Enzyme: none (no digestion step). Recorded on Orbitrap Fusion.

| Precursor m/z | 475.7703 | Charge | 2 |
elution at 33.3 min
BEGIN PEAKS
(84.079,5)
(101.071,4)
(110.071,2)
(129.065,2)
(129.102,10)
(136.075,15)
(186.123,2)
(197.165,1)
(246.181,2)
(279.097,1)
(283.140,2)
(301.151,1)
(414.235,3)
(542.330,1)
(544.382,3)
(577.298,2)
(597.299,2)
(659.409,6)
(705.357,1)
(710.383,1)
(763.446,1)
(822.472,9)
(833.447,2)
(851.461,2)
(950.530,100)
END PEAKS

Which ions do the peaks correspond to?
- y_2 +KV, 246.181
- y_5 +GKI, 544.382
- y_6 +D, 659.409
- y_7 +Y, 822.472
- b_2 +GA, 129.065
- b_7, 705.357
- b_8 +K, 833.447
- a_2, 101.071
- precursor, 950.530
- internal-DGK, 301.151
- internal-DGKI, 414.235
- Imm-Y, 136.075

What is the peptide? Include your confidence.
GAYDGKIKV (99%)

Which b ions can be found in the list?
b2, b7 and b8.